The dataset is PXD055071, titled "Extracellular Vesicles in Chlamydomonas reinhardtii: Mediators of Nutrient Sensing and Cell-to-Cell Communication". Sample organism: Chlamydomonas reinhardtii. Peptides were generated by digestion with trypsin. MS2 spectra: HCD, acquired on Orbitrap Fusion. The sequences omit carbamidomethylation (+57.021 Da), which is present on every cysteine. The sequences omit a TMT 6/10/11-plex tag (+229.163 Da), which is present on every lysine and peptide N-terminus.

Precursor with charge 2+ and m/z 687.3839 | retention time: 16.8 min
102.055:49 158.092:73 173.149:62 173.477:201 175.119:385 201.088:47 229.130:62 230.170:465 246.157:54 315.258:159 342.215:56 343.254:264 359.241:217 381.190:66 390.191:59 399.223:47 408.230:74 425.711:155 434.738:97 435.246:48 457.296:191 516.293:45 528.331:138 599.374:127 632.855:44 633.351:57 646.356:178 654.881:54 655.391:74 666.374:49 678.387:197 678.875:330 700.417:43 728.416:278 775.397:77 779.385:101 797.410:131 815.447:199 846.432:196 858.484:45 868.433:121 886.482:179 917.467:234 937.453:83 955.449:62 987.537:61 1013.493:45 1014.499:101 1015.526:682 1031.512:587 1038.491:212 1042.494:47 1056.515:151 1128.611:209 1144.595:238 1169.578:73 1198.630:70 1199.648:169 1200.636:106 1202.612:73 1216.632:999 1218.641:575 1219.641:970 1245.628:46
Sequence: LNAAESAELAR (0.99)
Elemental formula: C55[13C]4H101N16[15N]O20 | Intensity explained: 51% | Cleavages seen: 10 of 10 | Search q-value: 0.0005 | Protein match: Clathrin heavy chain (CHLRE_02g101400v5, A0A2K3E2B8)
Annotated peaks: imm E = 102.055, y1-NH3 = 158.092, y1 = 175.119, int(AE) = 201.088, y2-NH3 = 229.130, whole tag = 230.170, y2 = 246.157, a1 = 315.258, y3-NH3 = 342.215, b1 = 343.254, y3 = 359.241, b2 = 457.296, b3 = 528.331, b4 = 599.374, y6 = 646.356, precursor-NH3(2+) = 678.875, a5 = 700.417, b5 = 728.416, y7 = 775.397, b6 = 815.447, y8 = 846.432, a7 = 858.484, b7 = 886.482, y9 = 917.467, a8 = 987.537, y10-H2O = 1013.493, b8 = 1015.526, y10 = 1031.512, b9 = 1128.611, b10 = 1199.648